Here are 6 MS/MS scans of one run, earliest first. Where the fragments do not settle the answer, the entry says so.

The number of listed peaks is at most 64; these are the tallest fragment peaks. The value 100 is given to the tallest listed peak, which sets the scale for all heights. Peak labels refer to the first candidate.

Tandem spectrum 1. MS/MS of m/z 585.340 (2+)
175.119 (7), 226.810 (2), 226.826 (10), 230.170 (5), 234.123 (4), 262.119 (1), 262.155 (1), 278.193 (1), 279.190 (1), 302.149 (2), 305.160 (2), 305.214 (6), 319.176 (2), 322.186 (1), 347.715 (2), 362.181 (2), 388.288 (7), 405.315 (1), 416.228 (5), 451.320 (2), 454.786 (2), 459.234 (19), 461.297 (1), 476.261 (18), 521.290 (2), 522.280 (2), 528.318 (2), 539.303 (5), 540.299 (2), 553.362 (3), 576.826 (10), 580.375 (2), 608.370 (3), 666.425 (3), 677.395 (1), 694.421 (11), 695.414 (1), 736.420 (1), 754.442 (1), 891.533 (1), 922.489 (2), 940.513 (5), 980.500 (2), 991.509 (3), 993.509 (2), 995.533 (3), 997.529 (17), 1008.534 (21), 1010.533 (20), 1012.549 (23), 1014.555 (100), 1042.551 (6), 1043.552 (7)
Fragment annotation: 175.12 -> y1; 234.12 -> a2; 262.12 -> b2; 302.15 -> internal PGF; 305.16 -> y2-17; 305.21 -> cleaved tag; 322.19 -> y2; 362.18 -> y3-17; 454.79 -> y5^2+; 459.23 -> y4-17; 476.26 -> y4; 528.32 -> y6^2+; 576.83 -> parent-17^2+; 666.43 -> a3; 677.40 -> b3-17; 694.42 -> b3; 891.53 -> y5-17
Best hit: NFK[TMTpro]PGFR (98%)

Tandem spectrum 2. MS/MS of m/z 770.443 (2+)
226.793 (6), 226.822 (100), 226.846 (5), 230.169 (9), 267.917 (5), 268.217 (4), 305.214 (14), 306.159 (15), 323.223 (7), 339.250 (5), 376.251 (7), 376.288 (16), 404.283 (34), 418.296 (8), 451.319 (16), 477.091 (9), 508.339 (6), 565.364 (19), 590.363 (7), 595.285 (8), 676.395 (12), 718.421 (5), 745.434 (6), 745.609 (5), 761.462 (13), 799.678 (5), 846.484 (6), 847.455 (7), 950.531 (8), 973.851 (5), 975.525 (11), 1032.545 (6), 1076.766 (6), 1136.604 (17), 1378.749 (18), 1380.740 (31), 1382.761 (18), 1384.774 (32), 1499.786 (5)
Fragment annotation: 305.21 -> cleaved tag; 376.29 -> a1; 404.28 -> b1; 451.32 -> y1; 508.34 -> y2; 565.36 -> y3; 590.36 -> b2; 676.40 -> y4-17; 718.42 -> b3; 950.53 -> y6; 975.53 -> b5; 1032.55 -> b6; 1136.60 -> y7
Best hit: [TMTpro]-VWQQ[Deamidated]QGGK[TMTpro] (50%); [TMTpro]-VWQQQ[Deamidated]GGK[TMTpro] (45%)
Positional isomers that this scan does not fully resolve.

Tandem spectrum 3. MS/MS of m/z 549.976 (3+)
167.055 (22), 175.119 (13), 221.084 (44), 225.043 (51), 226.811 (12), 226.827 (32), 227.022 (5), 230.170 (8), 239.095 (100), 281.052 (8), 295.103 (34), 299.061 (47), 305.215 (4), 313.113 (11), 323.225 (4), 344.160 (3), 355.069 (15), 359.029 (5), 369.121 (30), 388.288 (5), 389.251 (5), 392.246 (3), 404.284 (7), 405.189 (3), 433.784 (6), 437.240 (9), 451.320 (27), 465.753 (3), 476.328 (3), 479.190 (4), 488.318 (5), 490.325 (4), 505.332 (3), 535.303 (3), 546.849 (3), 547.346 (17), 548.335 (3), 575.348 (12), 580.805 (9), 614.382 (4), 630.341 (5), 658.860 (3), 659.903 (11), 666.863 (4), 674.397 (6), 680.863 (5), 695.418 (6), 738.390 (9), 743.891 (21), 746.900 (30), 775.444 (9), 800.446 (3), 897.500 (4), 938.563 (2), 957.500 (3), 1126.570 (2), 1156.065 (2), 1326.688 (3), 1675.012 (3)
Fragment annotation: 175.12 -> y1; 305.22 -> cleaved tag; 389.25 -> y3; 392.25 -> b1; 437.24 -> b5^2+; 488.32 -> y4; 505.33 -> b2; 580.81 -> b7^2+; 630.34 -> b8^2+; 674.40 -> y5; 680.86 -> b9^2+; 775.44 -> y6; 957.50 -> b6-17; 1126.57 -> y9-17
Best hit: [TMTpro]-SLRD[Dehydrated]DTWVTLR (20%); [TMTpro]-SLRDD[Dehydrated]TWVTLR (20%)
Positional isomers that this scan does not fully resolve.

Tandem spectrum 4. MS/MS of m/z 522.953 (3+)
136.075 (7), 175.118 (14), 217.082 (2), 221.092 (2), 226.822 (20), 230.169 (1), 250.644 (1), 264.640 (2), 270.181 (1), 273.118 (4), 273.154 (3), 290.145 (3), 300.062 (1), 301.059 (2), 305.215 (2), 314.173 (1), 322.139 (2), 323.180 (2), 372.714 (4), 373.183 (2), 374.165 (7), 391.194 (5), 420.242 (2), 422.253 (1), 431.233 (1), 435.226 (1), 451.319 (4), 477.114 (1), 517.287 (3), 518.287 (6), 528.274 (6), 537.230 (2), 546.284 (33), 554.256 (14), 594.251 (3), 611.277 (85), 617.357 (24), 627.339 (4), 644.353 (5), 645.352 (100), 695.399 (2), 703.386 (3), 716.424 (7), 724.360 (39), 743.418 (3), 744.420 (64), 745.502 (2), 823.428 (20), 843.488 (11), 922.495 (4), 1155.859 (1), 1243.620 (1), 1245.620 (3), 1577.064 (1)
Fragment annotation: 136.08 -> imm Y; 175.12 -> y1; 217.08 -> internal TD; 221.09 -> internal GY; 270.18 -> internal VLG; 273.12 -> y2-17; 290.15 -> y2; 305.22 -> cleaved tag; 322.14 -> internal GYT; 373.18 -> y3-18; 374.17 -> y3-17; 391.19 -> y3; 420.24 -> b1; 435.23 -> internal LGYT; 518.29 -> a3; 528.27 -> b3-18; 537.23 -> y4-17; 546.28 -> b3; 554.26 -> y4; 594.25 -> y5-17; 611.28 -> y5; 617.36 -> a4; 627.34 -> b4-18; 645.35 -> b4; 716.42 -> a5; 724.36 -> y6; 744.42 -> b5; 823.43 -> y7; 843.49 -> b6; 922.50 -> y8
Best hit: [TMTpro]-DGS[Dehydrated]VVVLGYTDR (80%); [TMTpro]-D[Dehydrated]GSVVVLGYTDR (5%)
Positional isomers that this scan does not fully resolve.

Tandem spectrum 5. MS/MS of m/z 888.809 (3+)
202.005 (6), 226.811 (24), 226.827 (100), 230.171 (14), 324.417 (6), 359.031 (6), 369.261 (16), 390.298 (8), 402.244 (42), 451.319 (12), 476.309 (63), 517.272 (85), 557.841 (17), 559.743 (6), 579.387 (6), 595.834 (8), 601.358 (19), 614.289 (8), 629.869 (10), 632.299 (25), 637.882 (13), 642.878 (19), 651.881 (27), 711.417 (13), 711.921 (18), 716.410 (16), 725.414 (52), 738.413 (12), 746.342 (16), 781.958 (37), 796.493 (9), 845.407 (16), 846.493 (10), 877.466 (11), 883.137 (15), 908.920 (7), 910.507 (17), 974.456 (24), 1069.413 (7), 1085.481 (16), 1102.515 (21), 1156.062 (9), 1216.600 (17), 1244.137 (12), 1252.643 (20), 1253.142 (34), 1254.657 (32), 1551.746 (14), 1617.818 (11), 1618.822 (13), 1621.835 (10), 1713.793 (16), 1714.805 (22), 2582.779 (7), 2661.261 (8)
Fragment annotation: 369.26 -> b1^2+; 402.24 -> y3; 476.31 -> b3^2+; 517.27 -> y4; 557.84 -> b4^2+; 601.36 -> b5^2+; 614.29 -> y5-18; 632.30 -> y5; 642.88 -> b6-18^2+; 651.88 -> b6^2+; 716.41 -> b7-18^2+; 725.41 -> b7^2+; 746.34 -> y6; 781.96 -> b8^2+; 845.41 -> y7; 883.14 -> parent-17^3+; 910.51 -> b10^2+; 974.46 -> y8; 1085.48 -> y9-17; 1102.52 -> y9; 1713.79 -> y14; 1714.81 -> y14 isotope
Best hit: [TMTpro]-K[TMTpro]VDYSTFLQEVNN[Deamidated]DQVR (98%)

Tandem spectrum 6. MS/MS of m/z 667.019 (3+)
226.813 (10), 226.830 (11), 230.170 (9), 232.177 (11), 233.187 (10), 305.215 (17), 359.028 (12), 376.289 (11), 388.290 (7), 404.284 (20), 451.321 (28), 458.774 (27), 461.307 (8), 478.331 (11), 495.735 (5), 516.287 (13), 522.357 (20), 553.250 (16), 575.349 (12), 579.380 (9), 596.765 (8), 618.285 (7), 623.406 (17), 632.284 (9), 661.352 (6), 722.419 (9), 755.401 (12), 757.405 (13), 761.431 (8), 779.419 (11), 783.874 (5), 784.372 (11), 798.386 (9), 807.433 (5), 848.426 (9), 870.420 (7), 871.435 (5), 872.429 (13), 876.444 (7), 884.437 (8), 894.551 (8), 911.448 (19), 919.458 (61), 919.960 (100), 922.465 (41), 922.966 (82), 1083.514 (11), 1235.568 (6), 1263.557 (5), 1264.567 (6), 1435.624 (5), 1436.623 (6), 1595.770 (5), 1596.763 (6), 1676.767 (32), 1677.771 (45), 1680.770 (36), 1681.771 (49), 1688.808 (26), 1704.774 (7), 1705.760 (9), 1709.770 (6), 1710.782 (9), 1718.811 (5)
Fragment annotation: -
Best hit: not identified

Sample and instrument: Digested with trypsin. MS used: Orbitrap Fusion Lumos.